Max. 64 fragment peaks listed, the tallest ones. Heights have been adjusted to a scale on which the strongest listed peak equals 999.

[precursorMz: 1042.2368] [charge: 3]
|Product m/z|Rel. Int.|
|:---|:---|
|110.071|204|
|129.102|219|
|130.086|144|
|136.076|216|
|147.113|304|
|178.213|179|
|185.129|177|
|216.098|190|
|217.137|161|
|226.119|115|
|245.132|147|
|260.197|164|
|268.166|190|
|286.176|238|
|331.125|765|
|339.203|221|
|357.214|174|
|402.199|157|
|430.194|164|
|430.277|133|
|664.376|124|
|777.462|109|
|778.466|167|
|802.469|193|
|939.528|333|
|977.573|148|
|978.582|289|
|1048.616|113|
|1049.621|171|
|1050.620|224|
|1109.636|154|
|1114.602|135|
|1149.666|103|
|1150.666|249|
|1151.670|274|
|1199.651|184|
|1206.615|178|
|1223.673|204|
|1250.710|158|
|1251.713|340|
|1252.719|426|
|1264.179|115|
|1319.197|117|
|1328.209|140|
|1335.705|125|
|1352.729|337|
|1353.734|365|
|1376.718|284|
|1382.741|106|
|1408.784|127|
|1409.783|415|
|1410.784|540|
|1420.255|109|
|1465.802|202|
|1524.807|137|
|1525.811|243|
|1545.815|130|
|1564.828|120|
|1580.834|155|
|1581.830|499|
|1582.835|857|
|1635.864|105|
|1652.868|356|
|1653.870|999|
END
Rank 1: LATALQEGILKEDYLIEN(+0.98)GIHNSLDLIK, fairly confident
Modifications: deamidation on N18
Precursor mass error: +5.8 ppm
Observed mass: 3123.689 Da
Stretches of unproven order: L1-A2, G8-I9, L10-D13, L15-N18, G19-I20, N22-L24
Assignments: H immonium = 110.07 | y1-18 = 129.10 | y1-17 = 130.09 | Y immonium = 136.08 | y1 = 147.11 | b2 = 185.13 | y2 = 260.20 | b3-18 = 268.17 | b3 = 286.18 | b4-18 = 339.20 | b4 = 357.21 | int(NSLD) = 430.19 | y7 = 802.47 | y8 = 939.53 | y10 = 1109.64 | y19^2 = 1114.60 | y21^2 = 1199.65 | b12-17 = 1250.71 | y22^2 = 1264.18 | b24^2 = 1319.20 | y23^2 = 1328.21 | y12-18 = 1335.71 | b25^2 = 1376.72 | b13 = 1382.74 | y25^2 = 1420.26 | b14 = 1545.82

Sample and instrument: The sample under study is from Borreliella burgdorferi. Experimental condition: run type: fraction series; strain: B31-5A4; extract: total proteome, high pH reversed-phase fractionation; fraction: fraction 6.